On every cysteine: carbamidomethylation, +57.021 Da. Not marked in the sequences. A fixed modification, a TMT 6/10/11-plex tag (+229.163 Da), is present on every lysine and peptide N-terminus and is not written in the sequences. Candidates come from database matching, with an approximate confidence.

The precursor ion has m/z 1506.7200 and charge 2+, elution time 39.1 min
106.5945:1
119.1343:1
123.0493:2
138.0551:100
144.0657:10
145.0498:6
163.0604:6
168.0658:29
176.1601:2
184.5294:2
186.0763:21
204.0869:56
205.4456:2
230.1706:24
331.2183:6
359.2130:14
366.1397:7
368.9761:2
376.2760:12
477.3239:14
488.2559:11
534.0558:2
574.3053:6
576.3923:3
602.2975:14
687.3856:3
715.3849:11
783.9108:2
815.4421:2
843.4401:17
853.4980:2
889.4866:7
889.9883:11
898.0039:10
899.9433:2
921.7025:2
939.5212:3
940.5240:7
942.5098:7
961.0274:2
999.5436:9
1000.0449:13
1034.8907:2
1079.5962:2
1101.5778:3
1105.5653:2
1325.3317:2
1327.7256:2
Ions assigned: [(376.2760, "y(1) +K"), (477.3239, "y(2) +T"), (576.3923, "y(3) +V"), (853.4980, "y(5) +YN"), (359.2130, "b(1) +E"), (488.2559, "b(2) +E"), (602.2975, "b(3) +N"), (715.3849, "b(4) +L"), (843.4401, "b(5) +Q"), (942.5098, "b(6) +V"), (1105.5653, "b(7) +Y"), (331.2183, "a(1)"), (574.3053, "a(3)"), (687.3856, "a(4)"), (815.4421, "a(5)"), (138.0551, "HexNAc fragment"), (144.0657, "HexNAc fragment"), (168.0658, "HexNAc-2H2O"), (186.0763, "HexNAc-H2O"), (204.0869, "HexNAc"), (366.1397, "HexHexNAc"), (898.0039, "Y0++"), (999.5436, "Y1++"), (230.1706, "intact tag"), (1000.0449, "Y1++ iso1")]
Putative peptide: EENLQVYN[Glycan:HexNAc2Hex5]VTK with an M+1 precursor
ID confidence: high, 90%
Mods: an N-glycan of composition HexNAc2Hex5 on N8; Formula: C120[13C]8H209N19[15N]2O60; Monoisotopic mass: 3010.4158 Da; Cleavages seen: 10 of 10; Source protein: Triadin (Trdn, E9Q9K5); Protein positions: 577-587; Species: Mus musculus

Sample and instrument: Material from Mus musculus was analysed. Sample details: strain: C57BL/6 background; material: tibialis anterior muscle; health: mixed: healthy and Duchenne muscular dystrophy models; multiplexed genotypes: wild type, mdx, mdx52 (3 mice each); fraction: IEF fraction 45. Digestion was done with trypsin. The instrument was Q Exactive, and the fragmentation method was HCD.